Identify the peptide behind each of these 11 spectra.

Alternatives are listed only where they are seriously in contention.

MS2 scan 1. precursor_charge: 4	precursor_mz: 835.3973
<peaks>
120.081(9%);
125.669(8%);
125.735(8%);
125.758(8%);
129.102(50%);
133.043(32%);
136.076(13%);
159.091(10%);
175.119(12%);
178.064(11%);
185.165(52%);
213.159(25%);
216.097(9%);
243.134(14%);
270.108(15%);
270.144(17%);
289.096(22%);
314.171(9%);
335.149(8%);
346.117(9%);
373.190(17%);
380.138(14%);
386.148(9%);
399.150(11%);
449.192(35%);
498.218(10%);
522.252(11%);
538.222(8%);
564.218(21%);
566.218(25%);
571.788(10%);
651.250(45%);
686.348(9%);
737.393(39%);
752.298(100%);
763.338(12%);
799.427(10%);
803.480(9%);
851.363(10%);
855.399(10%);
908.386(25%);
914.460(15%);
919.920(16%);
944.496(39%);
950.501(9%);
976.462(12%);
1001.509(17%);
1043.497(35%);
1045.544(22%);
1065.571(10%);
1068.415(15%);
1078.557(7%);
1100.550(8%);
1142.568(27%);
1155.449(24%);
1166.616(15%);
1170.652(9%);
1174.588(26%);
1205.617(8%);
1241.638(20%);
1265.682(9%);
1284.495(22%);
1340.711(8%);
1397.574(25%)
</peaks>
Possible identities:
1) VLC(cam)QGLKDSPC(cam)QLEALKLESC(cam)GVTSDNC(cam)R picked at isotope +1 | 90%
Bond coverage: 19 of 28
Source protein: Ribonuclease inhibitor (RNH1, P13489)
Protein positions: 189-217
Stretches of unproven order: V1-L2, Q4-S9, P10-Q12, A15-L16
Identified fragments:
<peaks>
120.081(9%) unassigned;
125.669(8%) unassigned;
125.735(8%) unassigned;
125.758(8%) unassigned;
129.102(50%) unassigned;
133.043(32%) imm C(cam);
136.076(13%) unassigned;
159.091(10%) unassigned;
175.119(12%) y1;
178.064(11%) unassigned;
185.165(52%) a2;
213.159(25%) b2;
216.097(9%) unassigned;
243.134(14%) internal LE;
270.108(15%) unassigned;
270.144(17%) unassigned;
289.096(22%) internal C(cam)Q;
314.171(9%) internal LEA;
335.149(8%) y2;
346.117(9%) internal C(cam)QG;
373.190(17%) b3;
380.138(14%) unassigned;
386.148(9%) internal PC(cam)Q;
399.150(11%) unassigned;
449.192(35%) y3;
498.218(10%) unassigned;
522.252(11%) unassigned;
538.222(8%) unassigned;
564.218(21%) y4;
566.218(25%) unassigned;
571.788(10%) unassigned;
651.250(45%) y5;
686.348(9%) unassigned;
737.393(39%) unassigned;
752.298(100%) y6;
763.338(12%) y13 2+;
799.427(10%) unassigned;
803.480(9%) unassigned;
851.363(10%) y7;
855.399(10%) y15 2+;
908.386(25%) y8;
914.460(15%) unassigned;
919.920(16%) y16 2+;
944.496(39%) unassigned;
950.501(9%) unassigned;
976.462(12%) y17 2+;
1001.509(17%) b9;
1043.497(35%) unassigned;
1045.544(22%) unassigned;
1065.571(10%) unassigned;
1068.415(15%) y9;
1078.557(7%) unassigned;
1100.550(8%) unassigned;
1142.568(27%) unassigned;
1155.449(24%) y10;
1166.616(15%) unassigned;
1170.652(9%) unassigned;
1174.588(26%) unassigned;
1205.617(8%) unassigned;
1241.638(20%) unassigned;
1265.682(9%) unassigned;
1284.495(22%) y11;
1340.711(8%) unassigned;
1397.574(25%) y12
</peaks>

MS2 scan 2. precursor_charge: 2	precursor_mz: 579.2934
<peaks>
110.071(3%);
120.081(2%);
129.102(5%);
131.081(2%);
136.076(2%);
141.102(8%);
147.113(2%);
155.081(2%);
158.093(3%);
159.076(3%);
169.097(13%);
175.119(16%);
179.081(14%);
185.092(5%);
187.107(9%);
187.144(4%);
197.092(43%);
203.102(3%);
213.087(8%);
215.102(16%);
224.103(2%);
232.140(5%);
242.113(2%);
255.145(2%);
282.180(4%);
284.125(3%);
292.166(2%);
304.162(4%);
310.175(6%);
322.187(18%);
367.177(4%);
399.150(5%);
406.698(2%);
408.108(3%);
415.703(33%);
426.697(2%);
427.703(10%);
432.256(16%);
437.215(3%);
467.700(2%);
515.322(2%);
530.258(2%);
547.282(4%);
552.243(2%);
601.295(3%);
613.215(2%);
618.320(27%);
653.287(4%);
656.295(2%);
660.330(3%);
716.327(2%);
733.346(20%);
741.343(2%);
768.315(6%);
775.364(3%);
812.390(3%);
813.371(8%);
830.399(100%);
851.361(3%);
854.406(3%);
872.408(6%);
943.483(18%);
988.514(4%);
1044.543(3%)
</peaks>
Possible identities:
1) (ac)-ATLPDADKER | 99%
Bond coverage: 8 of 9
Source protein: Alpha-actinin-1 (ACTN1, P12814)
Protein positions: 556-565
Stretches of unproven order: A1-T2
Identified fragments:
<peaks>
110.071(3%) unassigned;
120.081(2%) unassigned;
129.102(5%) unassigned;
131.081(2%) unassigned;
136.076(2%) unassigned;
141.102(8%) unassigned;
147.113(2%) unassigned;
155.081(2%) unassigned;
158.093(3%) y1-NH3;
159.076(3%) unassigned;
169.097(13%) unassigned;
175.119(16%) y1;
179.081(14%) unassigned;
185.092(5%) internal PD-CO;
187.107(9%) a2;
187.144(4%) unassigned;
197.092(43%) b2-H2O;
203.102(3%) unassigned;
213.087(8%) internal PD;
215.102(16%) b2;
224.103(2%) unassigned;
232.140(5%) unassigned;
242.113(2%) unassigned;
255.145(2%) unassigned;
282.180(4%) unassigned;
284.125(3%) internal PDA;
292.166(2%) unassigned;
304.162(4%) y2;
310.175(6%) b3-H2O;
322.187(18%) unassigned;
367.177(4%) y6 2+;
399.150(5%) internal PDAD;
406.698(2%) y7-H2O 2+;
408.108(3%) unassigned;
415.703(33%) y7 2+;
426.697(2%) unassigned;
427.703(10%) unassigned;
432.256(16%) y3;
437.215(3%) unassigned;
467.700(2%) unassigned;
515.322(2%) unassigned;
530.258(2%) y4-NH3;
547.282(4%) y4;
552.243(2%) unassigned;
601.295(3%) y5-NH3;
613.215(2%) unassigned;
618.320(27%) y5;
653.287(4%) unassigned;
656.295(2%) unassigned;
660.330(3%) unassigned;
716.327(2%) y6-NH3;
733.346(20%) y6;
741.343(2%) unassigned;
768.315(6%) unassigned;
775.364(3%) unassigned;
812.390(3%) y7-H2O;
813.371(8%) y7-NH3;
830.399(100%) y7;
851.361(3%) unassigned;
854.406(3%) unassigned;
872.408(6%) unassigned;
943.483(18%) y8;
988.514(4%) unassigned;
1044.543(3%) unassigned
</peaks>

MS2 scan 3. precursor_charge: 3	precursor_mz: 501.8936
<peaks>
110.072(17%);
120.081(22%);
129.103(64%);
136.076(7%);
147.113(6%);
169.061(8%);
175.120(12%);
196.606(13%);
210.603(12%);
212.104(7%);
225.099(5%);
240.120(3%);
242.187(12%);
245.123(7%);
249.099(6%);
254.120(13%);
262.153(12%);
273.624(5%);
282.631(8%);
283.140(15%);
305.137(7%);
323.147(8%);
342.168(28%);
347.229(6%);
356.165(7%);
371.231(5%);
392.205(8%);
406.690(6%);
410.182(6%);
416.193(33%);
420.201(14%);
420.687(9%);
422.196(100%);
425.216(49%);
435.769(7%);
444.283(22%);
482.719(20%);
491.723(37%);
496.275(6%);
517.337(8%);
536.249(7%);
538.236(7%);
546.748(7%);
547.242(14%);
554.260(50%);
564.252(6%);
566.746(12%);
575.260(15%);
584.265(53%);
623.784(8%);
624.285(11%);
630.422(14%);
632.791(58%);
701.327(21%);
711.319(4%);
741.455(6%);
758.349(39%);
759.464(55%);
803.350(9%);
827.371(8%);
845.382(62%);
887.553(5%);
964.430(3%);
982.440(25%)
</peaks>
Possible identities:
1) (pyro)-QGAPGQHSGFEYSR | 99%
Bond coverage: 11 of 13
Source protein: Cystathionine gamma-lyase (CTH, P32929)
Protein positions: 49-62
Stretches of unproven order: Q1-G2, G5-Q6
Identified fragments:
<peaks>
110.072(17%) imm H;
120.081(22%) imm F;
129.103(64%) unassigned;
136.076(7%) imm Y;
147.113(6%) unassigned;
169.061(8%) b2;
175.120(12%) y1;
196.606(13%) unassigned;
210.603(12%) unassigned;
212.104(7%) a3;
225.099(5%) internal HS;
240.120(3%) unassigned;
242.187(12%) unassigned;
245.123(7%) y2-NH3;
249.099(6%) unassigned;
254.120(13%) unassigned;
262.153(12%) y2;
273.624(5%) unassigned;
282.631(8%) unassigned;
283.140(15%) internal PGQ;
305.137(7%) unassigned;
323.147(8%) internal GQH;
342.168(28%) unassigned;
347.229(6%) unassigned;
356.165(7%) unassigned;
371.231(5%) unassigned;
392.205(8%) unassigned;
406.690(6%) unassigned;
410.182(6%) internal GQHS;
416.193(33%) unassigned;
420.201(14%) internal PGQH;
420.687(9%) unassigned;
422.196(100%) y11 3+;
425.216(49%) y3;
435.769(7%) unassigned;
444.283(22%) unassigned;
482.719(20%) y8-H2O 2+;
491.723(37%) y8 2+;
496.275(6%) unassigned;
517.337(8%) unassigned;
536.249(7%) y4-H2O;
538.236(7%) unassigned;
546.748(7%) y9-H2O 2+;
547.242(14%) y9-NH3 2+;
554.260(50%) y4;
564.252(6%) internal PGQHSG;
566.746(12%) unassigned;
575.260(15%) y10-H2O 2+;
584.265(53%) y10 2+;
623.784(8%) y11-H2O 2+;
624.285(11%) y11-H2O 2+ 13C;
630.422(14%) unassigned;
632.791(58%) y11 2+;
701.327(21%) y5;
711.319(4%) unassigned;
741.455(6%) unassigned;
758.349(39%) y6;
759.464(55%) unassigned;
803.350(9%) b9;
827.371(8%) y7-H2O;
845.382(62%) y7;
887.553(5%) unassigned;
964.430(3%) y8-H2O;
982.440(25%) y8
</peaks>

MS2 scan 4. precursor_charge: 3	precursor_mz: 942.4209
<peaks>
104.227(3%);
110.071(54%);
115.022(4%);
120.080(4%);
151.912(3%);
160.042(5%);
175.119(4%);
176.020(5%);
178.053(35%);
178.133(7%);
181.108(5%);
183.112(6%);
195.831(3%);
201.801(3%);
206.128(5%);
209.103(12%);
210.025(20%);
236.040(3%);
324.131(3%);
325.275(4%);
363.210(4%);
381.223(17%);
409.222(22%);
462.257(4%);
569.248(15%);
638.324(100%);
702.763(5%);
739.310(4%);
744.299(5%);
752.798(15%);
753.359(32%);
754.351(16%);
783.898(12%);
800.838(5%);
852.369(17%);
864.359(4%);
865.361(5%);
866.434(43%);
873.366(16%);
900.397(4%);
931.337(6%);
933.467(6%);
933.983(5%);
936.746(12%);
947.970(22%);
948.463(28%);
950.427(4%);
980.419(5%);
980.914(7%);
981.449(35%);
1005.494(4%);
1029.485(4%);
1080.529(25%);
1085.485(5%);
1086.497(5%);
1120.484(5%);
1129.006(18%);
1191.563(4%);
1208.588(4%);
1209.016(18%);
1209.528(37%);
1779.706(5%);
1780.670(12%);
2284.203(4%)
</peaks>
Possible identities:
1) LSAHC(cam)SC(cam)DSRDNTLQVDIN(deam)GFTTGR | 99%
Bond coverage: 13 of 24
Source protein: Transforming growth factor beta-1 proprotein (TGFB1, P01137)
Protein positions: 219-243
Stretches of unproven order: L1-H4, S9-T13, G20-G24
Identified fragments:
<peaks>
104.227(3%) unassigned;
110.071(54%) imm H;
115.022(4%) unassigned;
120.080(4%) imm F;
151.912(3%) unassigned;
160.042(5%) unassigned;
175.119(4%) y1;
176.020(5%) unassigned;
178.053(35%) unassigned;
178.133(7%) unassigned;
181.108(5%) internal AH-CO;
183.112(6%) b2-H2O;
195.831(3%) unassigned;
201.801(3%) unassigned;
206.128(5%) unassigned;
209.103(12%) internal AH;
210.025(20%) unassigned;
236.040(3%) unassigned;
324.131(3%) unassigned;
325.275(4%) unassigned;
363.210(4%) unassigned;
381.223(17%) a4;
409.222(22%) b4;
462.257(4%) unassigned;
569.248(15%) b5;
638.324(100%) y6;
702.763(5%) unassigned;
739.310(4%) unassigned;
744.299(5%) unassigned;
752.798(15%) b13 2+;
753.359(32%) y7;
754.351(16%) unassigned;
783.898(12%) unassigned;
800.838(5%) b14-NH3 2+;
852.369(17%) unassigned;
864.359(4%) b15-H2O 2+;
865.361(5%) unassigned;
866.434(43%) y8;
873.366(16%) b15 2+;
900.397(4%) unassigned;
931.337(6%) b8;
933.467(6%) unassigned;
933.983(5%) unassigned;
936.746(12%) parent-NH3 3+;
947.970(22%) y17 2+;
948.463(28%) unassigned;
950.427(4%) unassigned;
980.419(5%) b17 2+;
980.914(7%) b17 2+ 13C;
981.449(35%) y9;
1005.494(4%) y18 2+;
1029.485(4%) unassigned;
1080.529(25%) y10;
1085.485(5%) y19 2+;
1086.497(5%) unassigned;
1120.484(5%) y20-NH3 2+;
1129.006(18%) y20 2+;
1191.563(4%) y11-NH3;
1208.588(4%) y11;
1209.016(18%) y21 2+;
1209.528(37%) y21 2+ 13C;
1779.706(5%) unassigned;
1780.670(12%) unassigned;
2284.203(4%) unassigned
</peaks>

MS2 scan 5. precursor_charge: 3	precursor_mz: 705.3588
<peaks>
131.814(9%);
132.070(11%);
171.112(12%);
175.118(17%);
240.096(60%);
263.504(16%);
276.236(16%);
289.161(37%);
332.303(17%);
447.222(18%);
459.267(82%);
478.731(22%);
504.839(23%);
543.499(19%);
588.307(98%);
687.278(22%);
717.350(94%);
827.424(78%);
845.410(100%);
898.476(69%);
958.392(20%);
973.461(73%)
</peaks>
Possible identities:
1) TPMGIVLDALEQQEEGINR picked at isotope +1 | 90%
Bond coverage: 9 of 18
Source protein: PRA1 family protein 3 (ARL6IP5, O75915)
Protein positions: 160-178
Stretches of unproven order: T1-D8, L10-E11, G16-I17
Identified fragments:
<peaks>
131.814(9%) unassigned;
132.070(11%) unassigned;
171.112(12%) a2;
175.118(17%) y1;
240.096(60%) unassigned;
263.504(16%) unassigned;
276.236(16%) unassigned;
289.161(37%) y2;
332.303(17%) unassigned;
447.222(18%) unassigned;
459.267(82%) y4;
478.731(22%) unassigned;
504.839(23%) unassigned;
543.499(19%) unassigned;
588.307(98%) y5;
687.278(22%) unassigned;
717.350(94%) y6;
827.424(78%) b8;
845.410(100%) y7;
898.476(69%) b9;
958.392(20%) unassigned;
973.461(73%) y8
</peaks>

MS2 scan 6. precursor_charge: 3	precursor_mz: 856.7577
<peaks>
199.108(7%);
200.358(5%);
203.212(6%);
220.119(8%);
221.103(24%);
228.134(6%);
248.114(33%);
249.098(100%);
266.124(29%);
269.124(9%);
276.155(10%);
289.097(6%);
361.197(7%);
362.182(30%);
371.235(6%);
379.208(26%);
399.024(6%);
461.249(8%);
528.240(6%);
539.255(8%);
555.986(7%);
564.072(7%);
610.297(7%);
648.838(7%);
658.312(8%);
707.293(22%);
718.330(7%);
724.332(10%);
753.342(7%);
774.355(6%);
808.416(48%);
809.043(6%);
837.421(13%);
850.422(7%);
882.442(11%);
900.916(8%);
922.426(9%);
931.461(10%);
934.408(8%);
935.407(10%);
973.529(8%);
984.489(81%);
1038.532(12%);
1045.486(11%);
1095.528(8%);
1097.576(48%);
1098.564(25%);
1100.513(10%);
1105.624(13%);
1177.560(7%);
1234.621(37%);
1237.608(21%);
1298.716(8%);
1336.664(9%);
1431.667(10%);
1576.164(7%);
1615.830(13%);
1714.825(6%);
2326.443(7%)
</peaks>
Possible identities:
1) QHIVNDMNPGNLHLFINAYNSR picked at isotope +1 | 85%
2) something else | 15%
Bond coverage: 11 of 21
Source protein: Protein NDRG1 (NDRG1, Q92597)
Protein positions: 213-234
Stretches of unproven order: Q1-H2, N5-N8, P9-L12, Y19-R22
Identified fragments:
<peaks>
199.108(7%) unassigned;
200.358(5%) unassigned;
203.212(6%) unassigned;
220.119(8%) unassigned;
221.103(24%) unassigned;
228.134(6%) internal NL;
248.114(33%) b2-H2O;
249.098(100%) b2-NH3;
266.124(29%) b2;
269.124(9%) internal NPG;
276.155(10%) unassigned;
289.097(6%) unassigned;
361.197(7%) b3-H2O;
362.182(30%) b3-NH3;
371.235(6%) unassigned;
379.208(26%) b3;
399.024(6%) unassigned;
461.249(8%) b4-NH3;
528.240(6%) unassigned;
539.255(8%) y4;
555.986(7%) unassigned;
564.072(7%) unassigned;
610.297(7%) y5;
648.838(7%) unassigned;
658.312(8%) b12-H2O 2+;
707.293(22%) unassigned;
718.330(7%) unassigned;
724.332(10%) y6;
753.342(7%) unassigned;
774.355(6%) unassigned;
808.416(48%) y14 2+;
809.043(6%) unassigned;
837.421(13%) y7;
850.422(7%) parent-H2O 3+;
882.442(11%) unassigned;
900.916(8%) unassigned;
922.426(9%) unassigned;
931.461(10%) unassigned;
934.408(8%) b8-H2O;
935.407(10%) b8-NH3;
973.529(8%) unassigned;
984.489(81%) y8;
1038.532(12%) unassigned;
1045.486(11%) y18 2+;
1095.528(8%) unassigned;
1097.576(48%) y9;
1098.564(25%) unassigned;
1100.513(10%) unassigned;
1105.624(13%) unassigned;
1177.560(7%) unassigned;
1234.621(37%) y10;
1237.608(21%) unassigned;
1298.716(8%) unassigned;
1336.664(9%) unassigned;
1431.667(10%) unassigned;
1576.164(7%) unassigned;
1615.830(13%) y14;
1714.825(6%) unassigned;
2326.443(7%) unassigned
</peaks>

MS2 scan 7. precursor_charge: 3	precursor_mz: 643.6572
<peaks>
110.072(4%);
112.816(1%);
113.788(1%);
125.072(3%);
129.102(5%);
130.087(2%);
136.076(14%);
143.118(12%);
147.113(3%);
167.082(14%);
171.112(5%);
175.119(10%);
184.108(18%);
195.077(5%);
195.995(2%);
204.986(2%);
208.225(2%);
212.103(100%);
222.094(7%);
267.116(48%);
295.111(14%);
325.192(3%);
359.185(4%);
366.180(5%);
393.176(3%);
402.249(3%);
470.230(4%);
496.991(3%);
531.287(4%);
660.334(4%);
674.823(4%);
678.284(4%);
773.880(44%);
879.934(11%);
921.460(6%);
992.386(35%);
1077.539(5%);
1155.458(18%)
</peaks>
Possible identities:
1) VAPNPTGVDSAMKEEVQR picked at isotope +1 | 90%
Bond coverage: 8 of 17
Source protein: Epidermal growth factor-like protein 7 (EGFL7, Q9UHF1)
Protein positions: 185-202
Stretches of unproven order: V1-A2, P3-N4, P5-T6, G7-D9, S10-K13, V16-Q17
Identified fragments:
<peaks>
110.072(4%) unassigned;
112.816(1%) unassigned;
113.788(1%) unassigned;
125.072(3%) unassigned;
129.102(5%) unassigned;
130.087(2%) unassigned;
136.076(14%) unassigned;
143.118(12%) a2;
147.113(3%) unassigned;
167.082(14%) unassigned;
171.112(5%) b2;
175.119(10%) y1;
184.108(18%) unassigned;
195.077(5%) unassigned;
195.995(2%) unassigned;
204.986(2%) unassigned;
208.225(2%) unassigned;
212.103(100%) unassigned;
222.094(7%) unassigned;
267.116(48%) unassigned;
295.111(14%) unassigned;
325.192(3%) unassigned;
359.185(4%) unassigned;
366.180(5%) unassigned;
393.176(3%) unassigned;
402.249(3%) y3;
470.230(4%) unassigned;
496.991(3%) unassigned;
531.287(4%) y4;
660.334(4%) y5;
674.823(4%) y12 2+;
678.284(4%) unassigned;
773.880(44%) y14 2+;
879.934(11%) unassigned;
921.460(6%) unassigned;
992.386(35%) unassigned;
1077.539(5%) y9;
1155.458(18%) unassigned
</peaks>

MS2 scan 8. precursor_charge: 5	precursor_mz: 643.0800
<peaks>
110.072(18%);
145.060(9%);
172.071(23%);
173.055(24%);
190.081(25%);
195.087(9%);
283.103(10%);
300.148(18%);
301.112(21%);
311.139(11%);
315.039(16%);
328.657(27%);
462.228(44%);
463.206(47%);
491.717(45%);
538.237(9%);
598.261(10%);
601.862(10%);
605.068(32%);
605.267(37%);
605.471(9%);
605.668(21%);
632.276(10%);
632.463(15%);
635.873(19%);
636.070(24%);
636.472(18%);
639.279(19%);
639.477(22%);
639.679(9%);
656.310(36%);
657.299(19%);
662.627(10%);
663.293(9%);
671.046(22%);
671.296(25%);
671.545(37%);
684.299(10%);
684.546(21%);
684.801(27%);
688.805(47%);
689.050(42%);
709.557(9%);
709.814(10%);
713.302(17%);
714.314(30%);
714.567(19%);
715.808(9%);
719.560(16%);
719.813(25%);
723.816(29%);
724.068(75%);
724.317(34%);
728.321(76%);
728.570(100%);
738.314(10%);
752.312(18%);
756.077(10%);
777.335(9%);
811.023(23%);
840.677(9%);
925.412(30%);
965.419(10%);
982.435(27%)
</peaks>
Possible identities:
1) DGQGTAGGHGSGGGQRPGGGHGSGGGQGPGDGHGSGGGK picked at isotope +1 | 90%
Bond coverage: 10 of 38
Source protein: Insulin receptor substrate 4 (IRS4, O14654)
Protein positions: 548-586
Stretches of unproven order: D1-G2, G4-H21, G24-Q27, P29-D31, G34-K39
Identified fragments:
<peaks>
110.072(18%) imm H;
145.060(9%) a2;
172.071(23%) internal GGG;
173.055(24%) b2;
190.081(25%) unassigned;
195.087(9%) unassigned;
283.103(10%) b3-H2O;
300.148(18%) y7 2+;
301.112(21%) b3;
311.139(11%) unassigned;
315.039(16%) unassigned;
328.657(27%) y8 2+;
462.228(44%) y6;
463.206(47%) y11 2+;
491.717(45%) y12 2+;
538.237(9%) unassigned;
598.261(10%) unassigned;
601.862(10%) unassigned;
605.068(32%) unassigned;
605.267(37%) unassigned;
605.471(9%) unassigned;
605.668(21%) unassigned;
632.276(10%) y16-H2O 2+;
632.463(15%) unassigned;
635.873(19%) unassigned;
636.070(24%) unassigned;
636.472(18%) unassigned;
639.279(19%) parent-H2O 5+;
639.477(22%) parent-NH3 5+;
639.679(9%) parent-NH3 5+ 13C;
656.310(36%) y8;
657.299(19%) unassigned;
662.627(10%) unassigned;
663.293(9%) unassigned;
671.046(22%) unassigned;
671.296(25%) unassigned;
671.545(37%) unassigned;
684.299(10%) unassigned;
684.546(21%) unassigned;
684.801(27%) y17 2+;
688.805(47%) unassigned;
689.050(42%) unassigned;
709.557(9%) unassigned;
709.814(10%) unassigned;
713.302(17%) y18 2+;
714.314(30%) unassigned;
714.567(19%) unassigned;
715.808(9%) unassigned;
719.560(16%) unassigned;
719.813(25%) unassigned;
723.816(29%) unassigned;
724.068(75%) unassigned;
724.317(34%) unassigned;
728.321(76%) unassigned;
728.570(100%) unassigned;
738.314(10%) unassigned;
752.312(18%) unassigned;
756.077(10%) unassigned;
777.335(9%) unassigned;
811.023(23%) unassigned;
840.677(9%) unassigned;
925.412(30%) y11;
965.419(10%) b23 2+;
982.435(27%) y12
</peaks>

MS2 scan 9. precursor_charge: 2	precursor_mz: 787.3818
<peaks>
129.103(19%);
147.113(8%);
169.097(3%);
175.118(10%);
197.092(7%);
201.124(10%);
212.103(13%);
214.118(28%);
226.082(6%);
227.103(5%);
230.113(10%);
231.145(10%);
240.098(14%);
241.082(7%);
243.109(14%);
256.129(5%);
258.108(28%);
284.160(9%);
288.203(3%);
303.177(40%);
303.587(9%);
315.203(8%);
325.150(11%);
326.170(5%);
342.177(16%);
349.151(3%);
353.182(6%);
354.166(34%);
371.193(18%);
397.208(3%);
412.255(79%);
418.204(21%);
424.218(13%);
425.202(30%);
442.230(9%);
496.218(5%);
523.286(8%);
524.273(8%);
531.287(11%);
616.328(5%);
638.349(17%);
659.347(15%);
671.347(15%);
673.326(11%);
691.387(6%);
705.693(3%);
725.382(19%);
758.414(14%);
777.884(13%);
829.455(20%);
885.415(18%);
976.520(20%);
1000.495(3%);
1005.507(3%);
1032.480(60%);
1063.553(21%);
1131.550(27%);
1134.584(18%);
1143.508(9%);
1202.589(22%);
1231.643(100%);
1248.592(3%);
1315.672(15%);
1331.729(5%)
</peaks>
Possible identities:
1) QELAVFC(cam)SPEPPAK picked at isotope +1 | 90%
Bond coverage: 10 of 13
Source protein: Talin-1 (TLN1, Q9Y490)
Protein positions: 2155-2168
Stretches of unproven order: Q1-E2, V5-F6, P12-A13
Identified fragments:
<peaks>
129.103(19%) y1-H2O;
147.113(8%) y1;
169.097(3%) internal PA;
175.118(10%) unassigned;
197.092(7%) unassigned;
201.124(10%) y2-NH3;
212.103(13%) unassigned;
214.118(28%) unassigned;
226.082(6%) unassigned;
227.103(5%) internal PE;
230.113(10%) a2;
231.145(10%) unassigned;
240.098(14%) b2-H2O;
241.082(7%) b2-NH3;
243.109(14%) unassigned;
256.129(5%) unassigned;
258.108(28%) b2;
284.160(9%) unassigned;
288.203(3%) unassigned;
303.177(40%) unassigned;
303.587(9%) unassigned;
315.203(8%) y3;
325.150(11%) unassigned;
326.170(5%) unassigned;
342.177(16%) unassigned;
349.151(3%) unassigned;
353.182(6%) b3-H2O;
354.166(34%) b3-NH3;
371.193(18%) b3;
397.208(3%) unassigned;
412.255(79%) y4;
418.204(21%) unassigned;
424.218(13%) b4-H2O;
425.202(30%) b4-NH3;
442.230(9%) b4;
496.218(5%) unassigned;
523.286(8%) b5-H2O;
524.273(8%) b5-NH3;
531.287(11%) unassigned;
616.328(5%) unassigned;
638.349(17%) y6;
659.347(15%) unassigned;
671.347(15%) unassigned;
673.326(11%) unassigned;
691.387(6%) unassigned;
705.693(3%) unassigned;
725.382(19%) y7;
758.414(14%) unassigned;
777.884(13%) parent-H2O 2+;
829.455(20%) unassigned;
885.415(18%) y8;
976.520(20%) unassigned;
1000.495(3%) unassigned;
1005.507(3%) unassigned;
1032.480(60%) b9;
1063.553(21%) unassigned;
1131.550(27%) y10;
1134.584(18%) unassigned;
1143.508(9%) b10-H2O;
1202.589(22%) y11;
1231.643(100%) unassigned;
1248.592(3%) unassigned;
1315.672(15%) y12;
1331.729(5%) unassigned
</peaks>

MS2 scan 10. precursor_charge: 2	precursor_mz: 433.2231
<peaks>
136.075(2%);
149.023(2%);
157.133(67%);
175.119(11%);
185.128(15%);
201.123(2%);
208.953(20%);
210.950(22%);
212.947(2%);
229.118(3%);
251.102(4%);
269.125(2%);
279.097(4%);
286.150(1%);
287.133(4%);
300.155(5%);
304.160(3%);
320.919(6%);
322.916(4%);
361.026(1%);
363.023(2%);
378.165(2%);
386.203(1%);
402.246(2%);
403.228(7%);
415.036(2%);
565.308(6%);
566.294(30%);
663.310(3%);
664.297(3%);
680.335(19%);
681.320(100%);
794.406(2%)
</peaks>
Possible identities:
1) AIDYVQ(deam)R | 99%
Bond coverage: 6 of 6
Source protein: Tetraspanin-3 (TSPAN3, O60637)
Protein positions: 137-143
Stretches of unproven order: none
Identified fragments:
<peaks>
136.075(2%) imm Y;
149.023(2%) unassigned;
157.133(67%) a2;
175.119(11%) y1;
185.128(15%) b2;
201.123(2%) internal ID-CO;
208.953(20%) unassigned;
210.950(22%) unassigned;
212.947(2%) unassigned;
229.118(3%) internal ID;
251.102(4%) internal DY-CO;
269.125(2%) unassigned;
279.097(4%) internal DY;
286.150(1%) y2-H2O;
287.133(4%) y2-NH3;
300.155(5%) b3;
304.160(3%) y2;
320.919(6%) unassigned;
322.916(4%) unassigned;
361.026(1%) unassigned;
363.023(2%) unassigned;
378.165(2%) internal DYV;
386.203(1%) y3-NH3;
402.246(2%) unassigned;
403.228(7%) y3;
415.036(2%) unassigned;
565.308(6%) unassigned;
566.294(30%) y4;
663.310(3%) y5-H2O;
664.297(3%) y5-NH3;
680.335(19%) unassigned;
681.320(100%) y5;
794.406(2%) y6
</peaks>

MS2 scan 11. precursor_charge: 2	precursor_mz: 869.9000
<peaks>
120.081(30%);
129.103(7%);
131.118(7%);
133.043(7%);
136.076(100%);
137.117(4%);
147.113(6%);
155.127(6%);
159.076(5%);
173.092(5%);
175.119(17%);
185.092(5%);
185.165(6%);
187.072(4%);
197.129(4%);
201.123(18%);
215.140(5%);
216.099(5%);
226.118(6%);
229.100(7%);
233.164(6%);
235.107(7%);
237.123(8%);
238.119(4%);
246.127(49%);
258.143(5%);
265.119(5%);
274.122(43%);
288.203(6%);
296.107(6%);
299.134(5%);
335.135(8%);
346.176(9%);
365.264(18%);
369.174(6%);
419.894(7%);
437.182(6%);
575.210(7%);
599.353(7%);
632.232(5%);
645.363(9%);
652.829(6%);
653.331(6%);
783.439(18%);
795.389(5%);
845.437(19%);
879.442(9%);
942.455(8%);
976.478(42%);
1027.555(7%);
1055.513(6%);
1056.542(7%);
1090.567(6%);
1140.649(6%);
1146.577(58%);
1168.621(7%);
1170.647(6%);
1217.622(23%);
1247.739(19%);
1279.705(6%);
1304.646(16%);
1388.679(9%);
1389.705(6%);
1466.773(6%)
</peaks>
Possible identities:
1) GEYGN(deam)AGIMAEVEELR | 95%
Bond coverage: 8 of 15
Source protein: Filamin A-interacting protein 1-like (FILIP1L, Q4L180)
Protein positions: 361-376
Stretches of unproven order: G1-E2, Y3-N5, G7-I8, A10-E11, V12-E14
Identified fragments:
<peaks>
120.081(30%) unassigned;
129.103(7%) unassigned;
131.118(7%) unassigned;
133.043(7%) unassigned;
136.076(100%) imm Y;
137.117(4%) unassigned;
147.113(6%) unassigned;
155.127(6%) unassigned;
159.076(5%) a2;
173.092(5%) unassigned;
175.119(17%) y1;
185.092(5%) unassigned;
185.165(6%) unassigned;
187.072(4%) b2;
197.129(4%) unassigned;
201.123(18%) unassigned;
215.140(5%) unassigned;
216.099(5%) unassigned;
226.118(6%) unassigned;
229.100(7%) unassigned;
233.164(6%) unassigned;
235.107(7%) unassigned;
237.123(8%) unassigned;
238.119(4%) unassigned;
246.127(49%) unassigned;
258.143(5%) unassigned;
265.119(5%) unassigned;
274.122(43%) unassigned;
288.203(6%) y2;
296.107(6%) unassigned;
299.134(5%) unassigned;
335.135(8%) unassigned;
346.176(9%) unassigned;
365.264(18%) unassigned;
369.174(6%) unassigned;
419.894(7%) unassigned;
437.182(6%) unassigned;
575.210(7%) b6-H2O;
599.353(7%) unassigned;
632.232(5%) b7-H2O;
645.363(9%) y5;
652.829(6%) unassigned;
653.331(6%) unassigned;
783.439(18%) unassigned;
795.389(5%) unassigned;
845.437(19%) y7;
879.442(9%) unassigned;
942.455(8%) unassigned;
976.478(42%) y8;
1027.555(7%) unassigned;
1055.513(6%) unassigned;
1056.542(7%) unassigned;
1090.567(6%) unassigned;
1140.649(6%) unassigned;
1146.577(58%) y10;
1168.621(7%) unassigned;
1170.647(6%) unassigned;
1217.622(23%) y11;
1247.739(19%) unassigned;
1279.705(6%) unassigned;
1304.646(16%) unassigned;
1388.679(9%) unassigned;
1389.705(6%) unassigned;
1466.773(6%) unassigned
</peaks>

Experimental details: Derived from Homo sapiens. Digested with trypsin. Note that fragmentation was by HCD.